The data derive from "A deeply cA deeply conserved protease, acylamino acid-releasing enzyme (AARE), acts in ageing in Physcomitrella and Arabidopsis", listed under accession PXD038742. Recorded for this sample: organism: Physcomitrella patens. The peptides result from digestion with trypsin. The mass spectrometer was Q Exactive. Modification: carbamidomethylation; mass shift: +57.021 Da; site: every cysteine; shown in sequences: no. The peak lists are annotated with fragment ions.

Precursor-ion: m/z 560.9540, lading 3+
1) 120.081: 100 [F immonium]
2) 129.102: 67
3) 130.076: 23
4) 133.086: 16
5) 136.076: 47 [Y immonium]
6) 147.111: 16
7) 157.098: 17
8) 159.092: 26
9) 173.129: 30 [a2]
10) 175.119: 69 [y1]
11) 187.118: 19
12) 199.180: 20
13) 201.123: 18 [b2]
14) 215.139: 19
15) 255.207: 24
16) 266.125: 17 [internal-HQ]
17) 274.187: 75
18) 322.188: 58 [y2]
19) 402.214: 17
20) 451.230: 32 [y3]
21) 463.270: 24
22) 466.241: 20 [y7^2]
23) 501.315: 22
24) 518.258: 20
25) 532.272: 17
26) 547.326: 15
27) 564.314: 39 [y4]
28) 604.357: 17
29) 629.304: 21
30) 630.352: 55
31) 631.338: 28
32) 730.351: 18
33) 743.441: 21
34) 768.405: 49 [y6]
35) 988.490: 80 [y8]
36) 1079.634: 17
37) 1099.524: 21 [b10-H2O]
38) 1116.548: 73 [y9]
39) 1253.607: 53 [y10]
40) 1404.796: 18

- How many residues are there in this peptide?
  Number of residues: 14.

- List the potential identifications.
  * VTNLHQGYGFIEFR: 0.99

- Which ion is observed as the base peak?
  What appears at m/z 120.081 is F immonium, namely the immonium ion of phenylalanine.

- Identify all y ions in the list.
  y1, y2, y3, y4, y6, y7, y8, y9 and y10.

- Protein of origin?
  Splicing factor 3B subunit 4 (LOC112290061, A0A2K1JQP1, Physcomitrium patens), residues 138 to 151.